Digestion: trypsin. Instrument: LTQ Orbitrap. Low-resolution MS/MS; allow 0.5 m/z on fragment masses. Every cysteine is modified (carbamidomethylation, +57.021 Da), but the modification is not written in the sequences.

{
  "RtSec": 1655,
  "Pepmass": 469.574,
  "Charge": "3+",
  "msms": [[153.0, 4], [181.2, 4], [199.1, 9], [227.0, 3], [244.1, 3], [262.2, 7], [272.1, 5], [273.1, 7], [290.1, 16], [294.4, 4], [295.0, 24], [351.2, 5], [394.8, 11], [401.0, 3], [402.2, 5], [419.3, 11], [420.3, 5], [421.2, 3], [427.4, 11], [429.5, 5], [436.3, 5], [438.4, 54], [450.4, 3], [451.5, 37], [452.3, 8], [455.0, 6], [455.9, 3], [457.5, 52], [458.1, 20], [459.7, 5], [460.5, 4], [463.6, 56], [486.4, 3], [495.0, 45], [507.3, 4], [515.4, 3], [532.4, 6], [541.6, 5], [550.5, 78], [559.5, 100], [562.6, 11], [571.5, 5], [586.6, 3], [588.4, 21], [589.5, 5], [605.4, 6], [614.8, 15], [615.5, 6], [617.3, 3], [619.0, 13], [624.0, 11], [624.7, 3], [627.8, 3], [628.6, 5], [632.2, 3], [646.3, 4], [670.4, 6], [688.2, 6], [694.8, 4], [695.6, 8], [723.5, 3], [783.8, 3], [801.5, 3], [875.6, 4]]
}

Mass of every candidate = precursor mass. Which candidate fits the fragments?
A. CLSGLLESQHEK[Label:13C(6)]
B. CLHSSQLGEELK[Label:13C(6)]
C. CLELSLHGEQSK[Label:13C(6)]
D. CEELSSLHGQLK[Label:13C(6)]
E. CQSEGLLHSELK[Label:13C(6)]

Option D. In terms of matched b and y ions, the counts are 6 for A, 8 for B, 5 for C, 18 for D and 10 for E.

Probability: 0.99
What each peak is: 451.5 y(4); 588.4 y(5); 295.0 y(5) 2+; 394.8 y(7) 2+; 875.6 y(8); 438.4 y(8) 2+; 495.0 y(9) 2+; 559.5 y(10) 2+; 624.0 y(11) 2+; 290.1 b(2); 419.3 b(3); 532.4 b(4); 507.3 b(9) 2+; 550.5 y(10)-H2O 2+; 614.8 y(11)-H2O 2+; 562.6 b(10)-H2O 2+; 262.2 a(2); 619.0 b(11)-H2O 2+ or b(5); 463.6 precursor-H2O 3+; 452.3 y(4) isotope; 589.5 y(5) isotope